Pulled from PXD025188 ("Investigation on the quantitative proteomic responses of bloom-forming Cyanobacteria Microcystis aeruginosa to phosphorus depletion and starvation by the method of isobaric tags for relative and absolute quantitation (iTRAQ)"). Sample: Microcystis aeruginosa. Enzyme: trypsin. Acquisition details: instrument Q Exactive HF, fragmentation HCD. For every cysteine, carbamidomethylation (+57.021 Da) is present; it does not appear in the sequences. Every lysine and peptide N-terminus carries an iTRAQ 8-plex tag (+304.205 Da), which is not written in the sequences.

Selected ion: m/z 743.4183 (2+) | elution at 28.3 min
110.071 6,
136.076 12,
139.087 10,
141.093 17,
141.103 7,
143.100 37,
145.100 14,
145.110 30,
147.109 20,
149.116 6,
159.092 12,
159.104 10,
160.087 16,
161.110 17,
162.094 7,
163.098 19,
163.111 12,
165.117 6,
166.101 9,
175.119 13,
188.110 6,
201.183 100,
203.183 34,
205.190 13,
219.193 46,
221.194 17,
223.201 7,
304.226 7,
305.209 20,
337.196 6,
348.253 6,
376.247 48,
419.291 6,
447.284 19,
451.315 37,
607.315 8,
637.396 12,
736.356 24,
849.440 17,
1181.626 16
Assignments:
451.32 y1 +K
637.40 y2 +W
376.25 b1 +A
447.28 b2 +A
607.32 b3 +C
736.36 b4 +E
849.44 b5 +L
348.25 a1
419.29 a2
159.09 imm(W)
305.21 cleaved tag
Best candidate: AACELWK (almost certain)
Modified residues: only the fixed ones; Chemical formula: C53[13C]14H108N16[15N]2O17S; Termini: one end was not made by the enzyme